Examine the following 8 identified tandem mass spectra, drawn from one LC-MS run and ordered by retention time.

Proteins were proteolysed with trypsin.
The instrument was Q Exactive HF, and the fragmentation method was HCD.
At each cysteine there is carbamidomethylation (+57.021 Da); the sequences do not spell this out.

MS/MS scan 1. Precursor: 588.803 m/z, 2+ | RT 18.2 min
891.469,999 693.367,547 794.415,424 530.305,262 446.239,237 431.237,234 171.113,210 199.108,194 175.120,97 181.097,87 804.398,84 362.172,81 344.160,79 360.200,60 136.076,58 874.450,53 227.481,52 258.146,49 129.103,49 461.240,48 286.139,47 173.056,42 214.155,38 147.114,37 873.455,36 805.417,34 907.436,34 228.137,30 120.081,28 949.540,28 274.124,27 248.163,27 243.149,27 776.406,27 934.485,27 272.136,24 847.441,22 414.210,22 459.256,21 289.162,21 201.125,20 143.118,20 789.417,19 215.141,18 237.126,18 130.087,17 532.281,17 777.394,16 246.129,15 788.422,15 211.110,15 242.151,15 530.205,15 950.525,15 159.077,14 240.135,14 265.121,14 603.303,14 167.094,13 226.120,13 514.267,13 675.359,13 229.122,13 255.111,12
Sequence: DGIPTYVAANR
Estimated confidence: 99%
Mods: none | Elemental formula: C51H81N15O17 | Monoisotopic mass: 1175.5935 Da | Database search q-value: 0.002 | Measured neutral mass: 1175.591 Da
Annotated peaks:
891.469,999[y8] 693.367,547[y6] 794.415,424[y7] 530.305,262[y5] 446.239,237[y8^2+] 431.237,234[y4] 171.113,210[GI internal] 199.108,194[PT internal] 175.120,97[y1] 181.097,87[PT-H2O internal] 804.398,84[unassigned] 362.172,81[PTY internal] 344.160,79[PTY-H2O internal] 360.200,60[y3] 136.076,58[imm. Y] 874.450,53[y8-NH3] 227.481,52[unassigned] 258.146,49[a3] 129.103,49[unassigned] 461.240,48[PTYV internal] 286.139,47[b3] 173.056,42[b2] 214.155,38[unassigned] 147.114,37[unassigned] 873.455,36[y8-H2O] 805.417,34[unassigned] 907.436,34[unassigned] 228.137,30[unassigned] 120.081,28[unassigned] 949.540,28[unassigned] 274.124,27[unassigned] 248.163,27[unassigned] 243.149,27[unassigned] 776.406,27[y7-H2O] 934.485,27[unassigned] 272.136,24[y2-NH3] 847.441,22[unassigned] 414.210,22[y4-NH3] 459.256,21[unassigned] 289.162,21[y2] 201.125,20[unassigned] 143.118,20[GI-CO internal] 789.417,19[unassigned] 215.141,18[unassigned] 237.126,18[TY-CO internal] 130.087,17[unassigned] 532.281,17[PTYVA internal] 777.394,16[y7-NH3] 246.129,15[unassigned] 788.422,15[unassigned] 211.110,15[unassigned] 242.151,15[VAA internal] 530.205,15[unassigned] 950.525,15[unassigned] 159.077,14[unassigned] 240.135,14[unassigned] 265.121,14[TY internal] 603.303,14[unassigned] 167.094,13[unassigned] 226.120,13[unassigned] 514.267,13[unassigned] 675.359,13[unassigned] 229.122,13[unassigned] 255.111,12[unassigned]

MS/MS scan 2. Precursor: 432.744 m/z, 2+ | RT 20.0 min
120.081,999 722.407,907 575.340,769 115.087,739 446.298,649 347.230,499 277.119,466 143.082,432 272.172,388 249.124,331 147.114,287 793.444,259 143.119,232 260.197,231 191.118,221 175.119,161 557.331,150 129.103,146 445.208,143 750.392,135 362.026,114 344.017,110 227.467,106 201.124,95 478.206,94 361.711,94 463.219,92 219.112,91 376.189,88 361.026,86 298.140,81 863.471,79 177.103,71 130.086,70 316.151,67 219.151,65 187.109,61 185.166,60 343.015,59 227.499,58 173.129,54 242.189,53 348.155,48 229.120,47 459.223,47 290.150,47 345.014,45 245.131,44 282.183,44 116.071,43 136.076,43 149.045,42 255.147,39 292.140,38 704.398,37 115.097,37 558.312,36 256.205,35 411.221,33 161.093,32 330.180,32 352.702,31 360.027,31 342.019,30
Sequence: AAFEVSLK
Estimated confidence: 99%
Mods: none | Elemental formula: C40H65N9O12 | Monoisotopic mass: 863.4753 Da | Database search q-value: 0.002 | Measured neutral mass: 863.473 Da
Annotated peaks:
120.081,999[imm. F] 722.407,907[y6] 575.340,769[y5] 115.087,739[a2] 446.298,649[y4] 347.230,499[y3] 277.119,466[FE internal] 143.082,432[b2] 272.172,388[unassigned] 249.124,331[FE-CO internal] 147.114,287[y1] 793.444,259[y7] 143.119,232[unassigned] 260.197,231[y2] 191.118,221[AF-CO internal] 175.119,161[unassigned] 557.331,150[y5-H2O] 129.103,146[y1-H2O] 445.208,143[unassigned] 750.392,135[unassigned] 362.026,114[unassigned] 344.017,110[unassigned] 227.467,106[unassigned] 201.124,95[SL internal] 478.206,94[unassigned] 361.711,94[y6^2+] 463.219,92[FEVS internal] 219.112,91[AF internal] 376.189,88[FEV internal] 361.026,86[unassigned] 298.140,81[EVS-H2O internal] 863.471,79[unassigned] 177.103,71[unassigned] 130.086,70[y1-NH3] 316.151,67[EVS internal] 219.151,65[unassigned] 187.109,61[VS internal] 185.166,60[unassigned] 343.015,59[unassigned] 227.499,58[unassigned] 173.129,54[SL-CO internal] 242.189,53[y2-H2O] 348.155,48[AFE internal] 229.120,47[EV internal] 459.223,47[unassigned] 290.150,47[b3] 345.014,45[unassigned] 245.131,44[unassigned] 282.183,44[unassigned] 116.071,43[unassigned] 136.076,43[unassigned] 149.045,42[unassigned] 255.147,39[unassigned] 292.140,38[unassigned] 704.398,37[y6-H2O] 115.097,37[unassigned] 558.312,36[y5-NH3] 256.205,35[unassigned] 411.221,33[unassigned] 161.093,32[unassigned] 330.180,32[unassigned] 352.702,31[y6-H2O^2+] 360.027,31[unassigned] 342.019,30[unassigned]

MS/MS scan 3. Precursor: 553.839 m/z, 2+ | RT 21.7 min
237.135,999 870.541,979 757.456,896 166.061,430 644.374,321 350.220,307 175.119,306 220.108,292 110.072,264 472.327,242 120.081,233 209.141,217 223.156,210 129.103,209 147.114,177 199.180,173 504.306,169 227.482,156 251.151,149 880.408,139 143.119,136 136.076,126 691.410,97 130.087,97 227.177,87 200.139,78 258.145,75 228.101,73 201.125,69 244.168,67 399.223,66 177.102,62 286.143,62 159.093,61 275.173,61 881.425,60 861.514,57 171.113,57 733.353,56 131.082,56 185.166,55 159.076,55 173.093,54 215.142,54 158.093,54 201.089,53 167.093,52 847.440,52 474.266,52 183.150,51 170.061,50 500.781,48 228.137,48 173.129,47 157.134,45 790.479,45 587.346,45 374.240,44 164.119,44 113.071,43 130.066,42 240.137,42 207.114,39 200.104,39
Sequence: VHIIGDLLAR
Estimated confidence: 99%
Mods: none | Elemental formula: C50H87N15O13 | Monoisotopic mass: 1105.6608 Da | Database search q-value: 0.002 | Measured neutral mass: 1105.663 Da
Annotated peaks:
237.135,999[b2] 870.541,979[y8] 757.456,896[y7] 166.061,430[unassigned] 644.374,321[y6] 350.220,307[b3] 175.119,306[y1] 220.108,292[unassigned] 110.072,264[imm. H] 472.327,242[y4] 120.081,233[unassigned] 209.141,217[a2] 223.156,210[HI-CO internal] 129.103,209[unassigned] 147.114,177[unassigned] 199.180,173[II-CO internal] 504.306,169[y9^2+] 227.482,156[unassigned] 251.151,149[HI internal] 880.408,139[unassigned] 143.119,136[IG-CO internal] 136.076,126[unassigned] 691.410,97[unassigned] 130.087,97[unassigned] 227.177,87[II internal] 200.139,78[unassigned] 258.145,75[unassigned] 228.101,73[unassigned] 201.125,69[unassigned] 244.168,67[unassigned] 399.223,66[IIGD internal] 177.102,62[unassigned] 286.143,62[IGD internal] 159.093,61[unassigned] 275.173,61[unassigned] 881.425,60[unassigned] 861.514,57[b8] 171.113,57[IG internal] 733.353,56[unassigned] 131.082,56[unassigned] 185.166,55[unassigned] 159.076,55[unassigned] 173.093,54[unassigned] 215.142,54[unassigned] 158.093,54[y1-NH3] 201.089,53[unassigned] 167.093,52[unassigned] 847.440,52[unassigned] 474.266,52[unassigned] 183.150,51[unassigned] 170.061,50[unassigned] 500.781,48[unassigned] 228.137,48[unassigned] 173.129,47[unassigned] 157.134,45[unassigned] 790.479,45[unassigned] 587.346,45[y5] 374.240,44[unassigned] 164.119,44[unassigned] 113.071,43[unassigned] 130.066,42[unassigned] 240.137,42[unassigned] 207.114,39[unassigned] 200.104,39[unassigned]

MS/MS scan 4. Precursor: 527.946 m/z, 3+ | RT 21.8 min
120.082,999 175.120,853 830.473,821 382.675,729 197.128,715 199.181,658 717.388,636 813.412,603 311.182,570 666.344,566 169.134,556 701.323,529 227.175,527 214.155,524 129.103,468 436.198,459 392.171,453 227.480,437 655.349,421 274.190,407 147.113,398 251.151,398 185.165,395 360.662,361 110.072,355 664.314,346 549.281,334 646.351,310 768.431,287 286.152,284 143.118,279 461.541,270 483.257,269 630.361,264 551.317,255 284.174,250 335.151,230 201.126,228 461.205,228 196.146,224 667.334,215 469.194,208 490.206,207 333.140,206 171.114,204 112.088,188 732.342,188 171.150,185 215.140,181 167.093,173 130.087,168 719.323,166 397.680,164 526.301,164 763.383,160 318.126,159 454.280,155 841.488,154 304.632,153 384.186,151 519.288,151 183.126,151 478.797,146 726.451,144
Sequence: LHSSFELLEELHK
Estimated confidence: 95%
Mods: none | Elemental formula: C72H112N18O22 | Monoisotopic mass: 1580.8199 Da | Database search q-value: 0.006 | Measured neutral mass: 1580.816 Da
Annotated peaks:
120.082,999[imm. F] 175.120,853[unassigned] 830.473,821[unassigned] 382.675,729[unassigned] 197.128,715[unassigned] 199.181,658[unassigned] 717.388,636[unassigned] 813.412,603[unassigned] 311.182,570[unassigned] 666.344,566[y11^2+] 169.134,556[unassigned] 701.323,529[b6] 227.175,527[unassigned] 214.155,524[unassigned] 129.103,468[y1-H2O] 436.198,459[unassigned] 392.171,453[unassigned] 227.480,437[unassigned] 655.349,421[y5] 274.190,407[unassigned] 147.113,398[y1] 251.151,398[b2] 185.165,395[unassigned] 360.662,361[unassigned] 110.072,355[imm. H] 664.314,346[unassigned] 549.281,334[unassigned] 646.351,310[unassigned] 768.431,287[y6] 286.152,284[unassigned] 143.118,279[unassigned] 461.541,270[unassigned] 483.257,269[unassigned] 630.361,264[unassigned] 551.317,255[unassigned] 284.174,250[y2] 335.151,230[unassigned] 201.126,228[unassigned] 461.205,228[unassigned] 196.146,224[unassigned] 667.334,215[unassigned] 469.194,208[unassigned] 490.206,207[unassigned] 333.140,206[unassigned] 171.114,204[unassigned] 112.088,188[unassigned] 732.342,188[unassigned] 171.150,185[unassigned] 215.140,181[unassigned] 167.093,173[unassigned] 130.087,168[y1-NH3] 719.323,166[unassigned] 397.680,164[unassigned] 526.301,164[y4] 763.383,160[unassigned] 318.126,159[unassigned] 454.280,155[unassigned] 841.488,154[unassigned] 304.632,153[unassigned] 384.186,151[unassigned] 519.288,151[unassigned] 183.126,151[unassigned] 478.797,146[unassigned] 726.451,144[unassigned]

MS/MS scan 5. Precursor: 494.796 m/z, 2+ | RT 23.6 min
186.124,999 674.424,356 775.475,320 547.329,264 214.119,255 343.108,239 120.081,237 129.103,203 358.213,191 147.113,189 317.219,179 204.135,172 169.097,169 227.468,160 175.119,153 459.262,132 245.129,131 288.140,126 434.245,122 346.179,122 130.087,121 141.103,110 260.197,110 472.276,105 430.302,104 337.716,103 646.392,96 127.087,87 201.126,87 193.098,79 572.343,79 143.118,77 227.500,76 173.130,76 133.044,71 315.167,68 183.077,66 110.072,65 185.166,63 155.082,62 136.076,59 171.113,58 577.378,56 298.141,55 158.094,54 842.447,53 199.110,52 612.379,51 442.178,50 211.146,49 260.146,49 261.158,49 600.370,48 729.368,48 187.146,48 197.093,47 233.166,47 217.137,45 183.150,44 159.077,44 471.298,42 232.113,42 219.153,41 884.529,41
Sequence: NVTPFLLGK
Estimated confidence: 98%
Mods: none | Elemental formula: C47H77N11O12 | Monoisotopic mass: 987.5753 Da | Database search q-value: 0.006 | Measured neutral mass: 987.577 Da
Annotated peaks:
186.124,999[a2] 674.424,356[y6] 775.475,320[y7] 547.329,264[unassigned] 214.119,255[b2] 343.108,239[unassigned] 120.081,237[imm. F] 129.103,203[y1-H2O] 358.213,191[PFL internal] 147.113,189[y1] 317.219,179[y3] 204.135,172[y2] 169.097,169[unassigned] 227.468,160[unassigned] 175.119,153[unassigned] 459.262,132[TPFL internal] 245.129,131[PF internal] 288.140,126[unassigned] 434.245,122[unassigned] 346.179,122[TPF internal] 130.087,121[y1-NH3] 141.103,110[unassigned] 260.197,110[unassigned] 472.276,105[unassigned] 430.302,104[y4] 337.716,103[y6^2+] 646.392,96[unassigned] 127.087,87[unassigned] 201.126,87[VT internal] 193.098,79[unassigned] 572.343,79[unassigned] 143.118,77[LG-CO internal] 227.500,76[unassigned] 173.130,76[VT-CO internal] 133.044,71[unassigned] 315.167,68[b3] 183.077,66[unassigned] 110.072,65[unassigned] 185.166,63[unassigned] 155.082,62[unassigned] 136.076,59[unassigned] 171.113,58[LG internal] 577.378,56[y5] 298.141,55[b3-NH3] 158.094,54[unassigned] 842.447,53[unassigned] 199.110,52[TP internal] 612.379,51[unassigned] 442.178,50[unassigned] 211.146,49[unassigned] 260.146,49[unassigned] 261.158,49[FL internal] 600.370,48[unassigned] 729.368,48[unassigned] 187.146,48[unassigned] 197.093,47[b2-NH3] 233.166,47[FL-CO internal] 217.137,45[unassigned] 183.150,44[unassigned] 159.077,44[unassigned] 471.298,42[PFLL internal] 232.113,42[unassigned] 219.153,41[unassigned] 884.529,41[unassigned]

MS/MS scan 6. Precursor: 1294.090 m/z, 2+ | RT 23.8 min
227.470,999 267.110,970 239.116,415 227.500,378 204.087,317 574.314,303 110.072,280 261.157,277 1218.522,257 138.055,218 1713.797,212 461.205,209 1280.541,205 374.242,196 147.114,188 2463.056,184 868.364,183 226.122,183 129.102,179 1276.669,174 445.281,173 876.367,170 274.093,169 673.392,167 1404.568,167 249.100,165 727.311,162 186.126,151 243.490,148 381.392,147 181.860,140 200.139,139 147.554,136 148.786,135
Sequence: HEPFTDFSQEANYNAYVEALNK
Estimated confidence: 99%
Mods: none | Elemental formula: C116H163N29O39 | Monoisotopic mass: 2586.1663 Da | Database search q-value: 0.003 | Measured neutral mass: 2586.165 Da
Annotated peaks:
227.470,999[unassigned] 267.110,970[b2] 239.116,415[a2] 227.500,378[unassigned] 204.087,317[unassigned] 574.314,303[y5] 110.072,280[imm. H] 261.157,277[y2] 1218.522,257[b10] 138.055,218[unassigned] 1713.797,212[y15] 461.205,209[PFTD internal] 1280.541,205[unassigned] 374.242,196[y3] 147.114,188[y1] 2463.056,184[unassigned] 868.364,183[unassigned] 226.122,183[unassigned] 129.102,179[y1-H2O] 1276.669,174[unassigned] 445.281,173[y4] 876.367,170[b15^2+] 274.093,169[unassigned] 673.392,167[y6] 1404.568,167[unassigned] 249.100,165[b2-H2O] 727.311,162[b6] 186.126,151[unassigned] 243.490,148[unassigned] 381.392,147[unassigned] 181.860,140[unassigned] 200.139,139[unassigned] 147.554,136[unassigned] 148.786,135[unassigned]

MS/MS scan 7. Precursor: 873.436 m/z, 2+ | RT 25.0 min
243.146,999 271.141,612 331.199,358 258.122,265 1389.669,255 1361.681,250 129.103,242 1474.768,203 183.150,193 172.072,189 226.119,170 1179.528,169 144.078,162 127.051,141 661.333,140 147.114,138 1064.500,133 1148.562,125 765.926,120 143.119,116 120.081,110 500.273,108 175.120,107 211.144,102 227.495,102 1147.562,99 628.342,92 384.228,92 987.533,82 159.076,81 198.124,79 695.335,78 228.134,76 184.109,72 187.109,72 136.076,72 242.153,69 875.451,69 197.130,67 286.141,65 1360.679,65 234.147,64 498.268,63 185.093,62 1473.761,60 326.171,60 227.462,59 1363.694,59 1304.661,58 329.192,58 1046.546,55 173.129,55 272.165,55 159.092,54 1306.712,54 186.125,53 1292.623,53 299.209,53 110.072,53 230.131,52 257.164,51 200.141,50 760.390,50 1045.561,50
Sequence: AWVPIDGTYDLGEGPR
Estimated confidence: 90%
Mods: none | Elemental formula: C79H116N20O25 | Monoisotopic mass: 1744.8420 Da | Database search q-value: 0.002 | Measured neutral mass: 1744.857 Da
Annotated peaks:
243.146,999[unassigned] 271.141,612[unassigned] 331.199,358[unassigned] 258.122,265[b2] 1389.669,255[y13] 1361.681,250[unassigned] 129.103,242[unassigned] 1474.768,203[unassigned] 183.150,193[unassigned] 172.072,189[unassigned] 226.119,170[unassigned] 1179.528,169[y11] 144.078,162[unassigned] 127.051,141[unassigned] 661.333,140[unassigned] 147.114,138[unassigned] 1064.500,133[y10] 1148.562,125[unassigned] 765.926,120[unassigned] 143.119,116[unassigned] 120.081,110[unassigned] 500.273,108[unassigned] 175.120,107[y1] 211.144,102[unassigned] 227.495,102[unassigned] 1147.562,99[unassigned] 628.342,92[y6] 384.228,92[unassigned] 987.533,82[unassigned] 159.076,81[unassigned] 198.124,79[unassigned] 695.335,78[y13^2+] 228.134,76[unassigned] 184.109,72[unassigned] 187.109,72[unassigned] 136.076,72[imm. Y] 242.153,69[unassigned] 875.451,69[unassigned] 197.130,67[unassigned] 286.141,65[unassigned] 1360.679,65[unassigned] 234.147,64[unassigned] 498.268,63[unassigned] 185.093,62[unassigned] 1473.761,60[unassigned] 326.171,60[unassigned] 227.462,59[unassigned] 1363.694,59[unassigned] 1304.661,58[unassigned] 329.192,58[y3] 1046.546,55[unassigned] 173.129,55[unassigned] 272.165,55[unassigned] 159.092,54[imm. W] 1306.712,54[unassigned] 186.125,53[unassigned] 1292.623,53[y12] 299.209,53[unassigned] 110.072,53[unassigned] 230.131,52[a2] 257.164,51[unassigned] 200.141,50[unassigned] 760.390,50[unassigned] 1045.561,50[unassigned]

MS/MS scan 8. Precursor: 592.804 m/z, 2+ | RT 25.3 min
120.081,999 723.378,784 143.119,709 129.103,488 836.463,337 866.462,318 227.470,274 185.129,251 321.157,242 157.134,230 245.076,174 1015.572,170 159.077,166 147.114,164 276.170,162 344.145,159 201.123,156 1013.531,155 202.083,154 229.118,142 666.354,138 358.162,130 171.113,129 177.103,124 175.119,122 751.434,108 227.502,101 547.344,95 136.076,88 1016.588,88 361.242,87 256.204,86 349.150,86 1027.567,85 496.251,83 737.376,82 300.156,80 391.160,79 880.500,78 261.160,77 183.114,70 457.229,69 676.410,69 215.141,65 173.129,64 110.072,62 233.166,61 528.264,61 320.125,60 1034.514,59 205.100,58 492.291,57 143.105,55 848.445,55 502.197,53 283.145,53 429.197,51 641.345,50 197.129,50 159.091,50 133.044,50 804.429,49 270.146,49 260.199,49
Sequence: SGGFLGGLFSSR
Estimated confidence: 90%
Mods: none | Elemental formula: C53H81N15O16 | Monoisotopic mass: 1183.5986 Da | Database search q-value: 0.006 | Measured neutral mass: 1183.593 Da
Annotated peaks:
120.081,999[imm. F] 723.378,784[y7] 143.119,709[unassigned] 129.103,488[unassigned] 836.463,337[y8] 866.462,318[unassigned] 227.470,274[unassigned] 185.129,251[unassigned] 321.157,242[a4] 157.134,230[unassigned] 245.076,174[unassigned] 1015.572,170[unassigned] 159.077,166[unassigned] 147.114,164[unassigned] 276.170,162[unassigned] 344.145,159[unassigned] 201.123,156[unassigned] 1013.531,155[unassigned] 202.083,154[b3] 229.118,142[unassigned] 666.354,138[y6] 358.162,130[unassigned] 171.113,129[unassigned] 177.103,124[unassigned] 175.119,122[y1] 751.434,108[unassigned] 227.502,101[unassigned] 547.344,95[unassigned] 136.076,88[unassigned] 1016.588,88[unassigned] 361.242,87[unassigned] 256.204,86[unassigned] 349.150,86[b4] 1027.567,85[unassigned] 496.251,83[y4] 737.376,82[unassigned] 300.156,80[unassigned] 391.160,79[unassigned] 880.500,78[unassigned] 261.160,77[unassigned] 183.114,70[unassigned] 457.229,69[unassigned] 676.410,69[unassigned] 215.141,65[unassigned] 173.129,64[unassigned] 110.072,62[unassigned] 233.166,61[unassigned] 528.264,61[unassigned] 320.125,60[unassigned] 1034.514,59[unassigned] 205.100,58[unassigned] 492.291,57[unassigned] 143.105,55[unassigned] 848.445,55[unassigned] 502.197,53[unassigned] 283.145,53[unassigned] 429.197,51[unassigned] 641.345,50[unassigned] 197.129,50[unassigned] 159.091,50[unassigned] 133.044,50[unassigned] 804.429,49[unassigned] 270.146,49[unassigned] 260.199,49[unassigned]